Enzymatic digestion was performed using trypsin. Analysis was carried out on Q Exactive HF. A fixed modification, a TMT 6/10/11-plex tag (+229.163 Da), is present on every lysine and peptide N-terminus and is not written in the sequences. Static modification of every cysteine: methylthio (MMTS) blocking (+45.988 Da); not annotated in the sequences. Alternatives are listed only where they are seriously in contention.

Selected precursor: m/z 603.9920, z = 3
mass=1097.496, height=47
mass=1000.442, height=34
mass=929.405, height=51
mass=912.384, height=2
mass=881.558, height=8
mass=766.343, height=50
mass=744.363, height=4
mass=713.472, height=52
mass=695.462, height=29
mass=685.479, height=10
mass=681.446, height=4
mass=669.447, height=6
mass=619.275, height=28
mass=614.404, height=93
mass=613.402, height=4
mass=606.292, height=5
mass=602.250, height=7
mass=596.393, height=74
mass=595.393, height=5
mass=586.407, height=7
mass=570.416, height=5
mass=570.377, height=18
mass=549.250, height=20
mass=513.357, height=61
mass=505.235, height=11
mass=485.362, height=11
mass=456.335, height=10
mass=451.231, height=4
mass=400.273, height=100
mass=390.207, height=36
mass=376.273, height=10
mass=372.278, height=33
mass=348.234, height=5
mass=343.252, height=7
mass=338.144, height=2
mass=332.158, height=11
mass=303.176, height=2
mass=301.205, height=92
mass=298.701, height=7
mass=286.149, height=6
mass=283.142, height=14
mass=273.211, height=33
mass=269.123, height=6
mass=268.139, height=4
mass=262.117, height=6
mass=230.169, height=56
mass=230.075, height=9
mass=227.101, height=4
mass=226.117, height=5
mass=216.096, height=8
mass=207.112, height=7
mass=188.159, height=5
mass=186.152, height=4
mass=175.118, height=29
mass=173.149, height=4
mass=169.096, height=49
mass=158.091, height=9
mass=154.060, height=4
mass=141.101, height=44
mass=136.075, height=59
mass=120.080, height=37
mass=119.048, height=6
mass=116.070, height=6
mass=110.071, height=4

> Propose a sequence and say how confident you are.
AVITVPAYFNDSQR, 0.99

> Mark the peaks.
ion	m/z
y1 +R	175.118
y2 +Q	303.176
y3 +S	390.207
y4 +D	505.235
y5 +N	619.275
y6 +F	766.343
y7 +Y	929.405
y8 +A	1000.442
y9 +P	1097.496
y9^2+	549.250
b1 +A	301.205
b2 +V	400.273
b3 +I	513.357
b4 +T	614.404
b5 +V	713.472
b7 +PA	881.558
y1-NH3	158.091
y2-NH3	286.149
y5-NH3	602.250
y7-NH3	912.384
b4-H2O	596.393
b5-H2O	695.462
a1	273.211
a2	372.278
a3	485.362
a4	586.407
a5	685.479
int PA-CO	141.101
int PA	169.096
int SQ	216.096
int ND	230.075
int FN	262.117
int PAY	332.158
imm(F)	120.080
imm(Y)	136.075
cleaved tag	230.169

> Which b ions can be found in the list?
b1, b2, b3, b4, b5 and b7.

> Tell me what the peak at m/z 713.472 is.
m/z 713.472 corresponds to b5, i.e. the first 5 residues (AVITV), charge 1+.